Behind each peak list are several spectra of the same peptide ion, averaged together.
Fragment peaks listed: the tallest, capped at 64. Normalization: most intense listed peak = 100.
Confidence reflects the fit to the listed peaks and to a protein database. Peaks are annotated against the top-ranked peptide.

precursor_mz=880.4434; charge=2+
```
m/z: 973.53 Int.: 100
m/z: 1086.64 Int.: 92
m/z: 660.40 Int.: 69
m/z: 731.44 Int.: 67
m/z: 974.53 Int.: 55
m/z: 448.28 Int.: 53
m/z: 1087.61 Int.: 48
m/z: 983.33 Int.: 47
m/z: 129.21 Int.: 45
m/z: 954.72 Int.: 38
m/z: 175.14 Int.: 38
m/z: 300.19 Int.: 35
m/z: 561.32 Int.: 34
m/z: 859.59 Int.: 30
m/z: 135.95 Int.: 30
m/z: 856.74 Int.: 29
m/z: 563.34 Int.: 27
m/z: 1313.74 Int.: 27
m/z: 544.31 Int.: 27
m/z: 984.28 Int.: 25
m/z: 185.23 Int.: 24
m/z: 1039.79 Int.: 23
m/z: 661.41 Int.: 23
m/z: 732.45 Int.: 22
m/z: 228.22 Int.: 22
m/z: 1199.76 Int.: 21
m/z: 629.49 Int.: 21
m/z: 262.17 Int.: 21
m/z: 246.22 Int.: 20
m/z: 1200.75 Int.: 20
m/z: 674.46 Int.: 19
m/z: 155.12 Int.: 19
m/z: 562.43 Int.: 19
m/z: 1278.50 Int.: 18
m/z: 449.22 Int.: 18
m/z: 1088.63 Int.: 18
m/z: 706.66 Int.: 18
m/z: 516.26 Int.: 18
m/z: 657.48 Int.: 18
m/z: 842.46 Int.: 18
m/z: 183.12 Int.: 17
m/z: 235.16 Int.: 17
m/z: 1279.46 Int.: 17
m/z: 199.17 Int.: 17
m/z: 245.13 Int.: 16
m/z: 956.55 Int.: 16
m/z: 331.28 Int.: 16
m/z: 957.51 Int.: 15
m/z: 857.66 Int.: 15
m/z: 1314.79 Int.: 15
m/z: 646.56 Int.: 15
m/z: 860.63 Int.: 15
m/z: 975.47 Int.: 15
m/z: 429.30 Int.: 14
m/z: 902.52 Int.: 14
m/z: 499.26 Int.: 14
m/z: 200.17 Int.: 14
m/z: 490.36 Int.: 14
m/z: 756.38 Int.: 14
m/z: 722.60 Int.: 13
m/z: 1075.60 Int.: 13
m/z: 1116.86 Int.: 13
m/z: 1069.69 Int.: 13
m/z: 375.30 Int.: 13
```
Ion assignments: 175.14 is y1, 185.23 is b2, 228.22 is y2-H2O, 246.22 is y2, 300.19 is b3, 429.30 is b4-H2O, 448.28 is y4, 449.22 is y4 iso1, 544.31 is b5-NH3, 561.32 is b5, 563.34 is y5, 657.48 is b6-NH3 or y12++, 660.40 is y6, 661.41 is y6 iso1, 674.46 is b6, 731.44 is y7, 732.45 is y7 iso1, 842.46 is y8-NH3, 859.59 is y8, 860.63 is y8 iso1, 973.53 is y9, 974.53 is y9 iso1, 1086.64 is y10, 1087.61 is y10 iso1, 1199.76 is y11, 1200.75 is y11 iso1, 1313.74 is y12, 1314.79 is y12 iso1
Ranking: {"IADFNLLNQAPDMAAR": 0.99}
Modified residues: none | Elemental formula: C76H122N22O24S | Explained intensity: 58% | Cleavages seen: 13 of 15

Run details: Sample species: Zea mays. Fragmentation: HCD. Fragment tolerance: 0.5 m/z.